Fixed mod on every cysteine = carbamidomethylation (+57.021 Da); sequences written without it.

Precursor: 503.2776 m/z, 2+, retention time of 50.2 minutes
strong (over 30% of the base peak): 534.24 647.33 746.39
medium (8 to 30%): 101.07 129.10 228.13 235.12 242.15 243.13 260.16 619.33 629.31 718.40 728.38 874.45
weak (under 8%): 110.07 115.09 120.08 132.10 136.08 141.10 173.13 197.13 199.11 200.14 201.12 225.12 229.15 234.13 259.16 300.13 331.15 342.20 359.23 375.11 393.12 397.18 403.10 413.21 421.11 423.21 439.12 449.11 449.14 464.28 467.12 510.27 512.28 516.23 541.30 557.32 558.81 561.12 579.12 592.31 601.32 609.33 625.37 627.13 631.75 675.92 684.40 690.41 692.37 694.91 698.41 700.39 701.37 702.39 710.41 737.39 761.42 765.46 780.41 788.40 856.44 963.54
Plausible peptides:
#1 HPNGQIVQL (secure, 99%)
Chemical formula: C44H72N14O13
Monoisotopic mass: 1004.5403 Da
Mass error: +0.3 ppm
Protein: MAX gene-associated protein (MGA, Q8IWI9)
Peaks accounted for:
| m/z | ion |
|---|---|
| 647.33 | b6 |
| 746.39 | b7 |
| 534.24 | b5 |
| 242.15 | y2-H2O |
| 243.13 | y2-NH3 |
| 728.38 | b7-H2O |
| 874.45 | b8 |
| 629.31 | b6-H2O |
| 260.16 | y2 |
| 619.33 | a6 |
| 718.40 | a7 |
| 235.12 | b2 |
| 228.13 | internal VQ |
| 101.07 | imm. Q |
| 132.10 | y1 |
| 331.15 | b3-H2O |
| 856.44 | b8-H2O |
| 516.23 | b5-H2O |
| 510.27 | internal PNGQI |
| 397.18 | internal PNGQ |
| 609.33 | internal PNGQIV |
| 413.21 | internal NGQI |
| 110.07 | imm. H |
| 342.20 | y3-NH3 |
| 300.13 | internal NGQ |
| 359.23 | y3 |
| 200.14 | internal VQ-CO |

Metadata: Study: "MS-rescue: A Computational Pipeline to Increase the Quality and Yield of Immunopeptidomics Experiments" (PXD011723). The sample was obtained from Homo sapiens. The sample: strain: Jurkat; material: cells; health: T-cell acute lymphoblastic leukemia; treatment: lysis with Triton X-100; dose: 0.113% (w/v); detergent concentration: high relative to critical micelle concentration; extract: HLA class I immunoprecipitation (W6/32); fraction: pooled odd fractions. There was no protease digestion in this experiment. Instrument of acquisition: Orbitrap Fusion Lumos.